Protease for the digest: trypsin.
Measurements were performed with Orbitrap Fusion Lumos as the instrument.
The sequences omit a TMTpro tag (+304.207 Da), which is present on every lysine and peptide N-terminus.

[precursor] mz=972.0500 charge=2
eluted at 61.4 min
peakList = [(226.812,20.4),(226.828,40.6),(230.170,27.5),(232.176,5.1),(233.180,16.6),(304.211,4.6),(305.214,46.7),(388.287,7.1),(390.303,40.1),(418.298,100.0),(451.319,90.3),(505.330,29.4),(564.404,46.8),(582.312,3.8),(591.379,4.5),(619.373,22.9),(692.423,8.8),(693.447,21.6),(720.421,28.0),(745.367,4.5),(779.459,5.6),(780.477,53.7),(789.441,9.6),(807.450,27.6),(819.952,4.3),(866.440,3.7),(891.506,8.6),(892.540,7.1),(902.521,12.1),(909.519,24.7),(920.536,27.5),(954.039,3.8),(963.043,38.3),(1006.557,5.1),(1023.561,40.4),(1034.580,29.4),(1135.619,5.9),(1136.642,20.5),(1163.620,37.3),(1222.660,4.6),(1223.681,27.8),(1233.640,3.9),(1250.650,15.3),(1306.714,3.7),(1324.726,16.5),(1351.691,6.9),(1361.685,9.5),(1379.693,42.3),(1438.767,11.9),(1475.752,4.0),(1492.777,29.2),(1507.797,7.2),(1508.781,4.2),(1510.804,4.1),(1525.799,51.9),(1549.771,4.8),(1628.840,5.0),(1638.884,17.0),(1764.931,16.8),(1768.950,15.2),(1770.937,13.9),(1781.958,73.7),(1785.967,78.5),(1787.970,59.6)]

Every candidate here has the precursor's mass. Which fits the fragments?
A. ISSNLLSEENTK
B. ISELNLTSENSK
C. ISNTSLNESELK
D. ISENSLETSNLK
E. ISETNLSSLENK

C
How many b and y ions does each candidate match? 6 for A, 6 for B, 22 for C, 8 for D and 6 for E.

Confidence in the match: confident, 99%
Peak annotations: 418.298 = b1 | 451.319 = y1 | 780.477 = y4 | 1525.799 = y11 | 564.404 = y2 | 305.214 = intact tag | 1379.693 = b10 | 1023.561 = y6 | 390.303 = a1 | 963.043 = prec-H2O++ | 1163.620 = b8 | 505.330 = b2 | 1034.580 = b7 | 1492.777 = b11 | 720.421 = b4 | 1223.681 = y8 | 807.450 = b5 | 920.536 = b6 | 909.519 = y5 | 619.373 = b3 | 693.447 = y3 | 1136.642 = y7 | 1324.726 = y9 | 1250.650 = b9 | 902.521 = b6-H2O | 1438.767 = y10 | 789.441 = b5-H2O | 1361.685 = b10-H2O | 692.423 = a4 | 891.506 = y5-H2O | 1507.797 = y11-H2O | 892.540 = a6 | 1351.691 = a10 | 1135.619 = a8 | 779.459 = a5 | 1222.660 = a9 | 591.379 = a3 | 1508.781 = y11-NH3 | 1475.752 = b11-NH3 | 1306.714 = y9-H2O